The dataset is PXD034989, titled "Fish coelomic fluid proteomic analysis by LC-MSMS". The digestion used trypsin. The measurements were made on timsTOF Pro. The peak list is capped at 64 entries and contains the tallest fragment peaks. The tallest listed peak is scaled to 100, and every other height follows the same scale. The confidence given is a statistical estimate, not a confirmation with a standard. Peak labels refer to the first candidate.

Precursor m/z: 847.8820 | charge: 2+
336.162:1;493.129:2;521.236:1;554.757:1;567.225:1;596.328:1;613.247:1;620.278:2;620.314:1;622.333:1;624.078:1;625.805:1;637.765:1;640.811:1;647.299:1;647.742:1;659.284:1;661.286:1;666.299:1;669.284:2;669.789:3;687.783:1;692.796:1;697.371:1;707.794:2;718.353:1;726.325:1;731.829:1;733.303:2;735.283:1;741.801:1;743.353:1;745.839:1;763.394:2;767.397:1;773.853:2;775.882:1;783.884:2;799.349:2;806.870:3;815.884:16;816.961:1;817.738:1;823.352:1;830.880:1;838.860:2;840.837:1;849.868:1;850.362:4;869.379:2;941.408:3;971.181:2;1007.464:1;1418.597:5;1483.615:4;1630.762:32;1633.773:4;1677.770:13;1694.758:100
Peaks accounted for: y6+ 622.333 | y9+ +DGM(+15.99) 941.408 | y13++ 741.801 | b7+ 869.379 | y12-H2O++ 659.284 | y13-NH3++ 733.303 | precursor-CH4SO++ 815.884 | precursor+ 1694.758
Proposed sequence: VLM(+15.99)HQEDGM(+15.99)VSGFGR [90%]
Modified residues: oxidation on M3 and oxidation on M9
Molecular formula: C70H111N21O24S2
Calculated monoisotopic mass: 1693.7552 Da
Precursor error: -3.4 ppm
Backbone bonds with an ion: 4 of 14
Observed mass: 1693.749 Da
Stretches of unproven order: V1-L2, M3-E6, G8-M9, V10-R15